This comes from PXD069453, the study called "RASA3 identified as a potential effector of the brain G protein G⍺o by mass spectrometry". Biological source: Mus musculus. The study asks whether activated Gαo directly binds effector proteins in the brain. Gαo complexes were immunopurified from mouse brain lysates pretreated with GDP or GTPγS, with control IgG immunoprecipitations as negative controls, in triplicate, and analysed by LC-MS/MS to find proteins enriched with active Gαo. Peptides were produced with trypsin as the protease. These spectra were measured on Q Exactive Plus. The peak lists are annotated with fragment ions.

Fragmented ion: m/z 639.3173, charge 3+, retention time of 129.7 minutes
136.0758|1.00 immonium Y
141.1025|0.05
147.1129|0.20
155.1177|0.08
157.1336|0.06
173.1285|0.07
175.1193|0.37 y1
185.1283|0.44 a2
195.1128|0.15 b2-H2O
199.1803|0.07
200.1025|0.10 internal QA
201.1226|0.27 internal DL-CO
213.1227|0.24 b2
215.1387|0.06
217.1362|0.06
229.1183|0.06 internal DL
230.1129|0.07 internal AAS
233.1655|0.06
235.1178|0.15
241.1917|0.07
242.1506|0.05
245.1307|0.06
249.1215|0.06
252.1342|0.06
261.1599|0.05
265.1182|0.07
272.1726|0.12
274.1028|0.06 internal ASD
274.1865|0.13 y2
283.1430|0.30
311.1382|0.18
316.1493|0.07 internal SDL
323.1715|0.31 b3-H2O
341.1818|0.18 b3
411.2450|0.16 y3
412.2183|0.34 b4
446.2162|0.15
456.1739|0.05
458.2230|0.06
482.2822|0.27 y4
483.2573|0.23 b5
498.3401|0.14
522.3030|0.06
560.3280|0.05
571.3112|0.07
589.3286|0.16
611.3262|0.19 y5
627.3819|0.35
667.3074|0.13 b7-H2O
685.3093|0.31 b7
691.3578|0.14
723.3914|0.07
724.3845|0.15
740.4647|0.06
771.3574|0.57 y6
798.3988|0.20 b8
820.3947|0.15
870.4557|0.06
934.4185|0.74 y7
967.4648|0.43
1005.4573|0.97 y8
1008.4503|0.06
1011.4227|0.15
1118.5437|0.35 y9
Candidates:
- (+26)-VSQAASDLLAYC(cam)EAHVR (0.90)
Modified residues: an acetaldehyde adduct on the N-terminus and carbamidomethylation on C12
Precursor mass error: +2.2 ppm
Bond coverage: 14 of 16
Protein: Guanine nucleotide-binding protein G(I)/G(S)/G(O) subunit gamma-4 (Gng4, P50153)
Species: Mus musculus
Observed mass: 1914.930 Da